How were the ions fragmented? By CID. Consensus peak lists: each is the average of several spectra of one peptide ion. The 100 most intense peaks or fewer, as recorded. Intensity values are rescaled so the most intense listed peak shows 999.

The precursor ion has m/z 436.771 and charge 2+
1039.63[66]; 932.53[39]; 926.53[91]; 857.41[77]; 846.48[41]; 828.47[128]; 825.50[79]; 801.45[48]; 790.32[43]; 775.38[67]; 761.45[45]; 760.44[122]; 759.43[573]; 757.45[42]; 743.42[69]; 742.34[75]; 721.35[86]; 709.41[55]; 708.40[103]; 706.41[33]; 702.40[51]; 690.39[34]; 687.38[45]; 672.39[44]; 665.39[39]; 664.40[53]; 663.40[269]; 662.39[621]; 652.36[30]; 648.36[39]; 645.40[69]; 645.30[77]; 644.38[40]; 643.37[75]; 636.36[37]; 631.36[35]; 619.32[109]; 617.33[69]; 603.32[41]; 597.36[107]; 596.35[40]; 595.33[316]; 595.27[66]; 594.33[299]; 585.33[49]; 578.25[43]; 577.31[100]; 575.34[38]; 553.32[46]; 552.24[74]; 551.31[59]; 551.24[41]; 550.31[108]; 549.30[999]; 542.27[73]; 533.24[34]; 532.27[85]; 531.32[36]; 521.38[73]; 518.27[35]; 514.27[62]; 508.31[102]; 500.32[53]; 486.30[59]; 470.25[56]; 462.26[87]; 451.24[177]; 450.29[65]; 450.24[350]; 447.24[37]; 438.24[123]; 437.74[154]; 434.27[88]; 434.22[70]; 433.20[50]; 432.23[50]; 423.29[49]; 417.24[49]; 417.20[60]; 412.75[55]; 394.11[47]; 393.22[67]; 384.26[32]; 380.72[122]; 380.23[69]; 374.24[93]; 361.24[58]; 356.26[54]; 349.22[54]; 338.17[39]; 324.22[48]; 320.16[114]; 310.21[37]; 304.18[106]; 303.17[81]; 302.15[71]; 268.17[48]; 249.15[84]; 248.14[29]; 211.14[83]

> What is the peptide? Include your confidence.
IPLVFAGR
Certainty: 99%
Could also be: none

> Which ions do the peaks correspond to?
211.14: b2; 303.17: y3; 310.21: internal PLV; 324.22: b3; 380.23: y7^2; 423.29: b4; 432.23: y4-H2O; 433.20: y4-NH3; 450.24: y4; 451.24: y4 iso1; 532.27: y5-NH3; 549.30: y5; 550.31: y5 iso1; 551.31: y5 iso2; 585.33: internal PLVFAG; 662.39: y6; 663.40: y6 iso1; 664.40: y6 iso2; 665.39: y6 iso3; 759.43: y7; 760.44: y7 iso1; 761.45: y7 iso2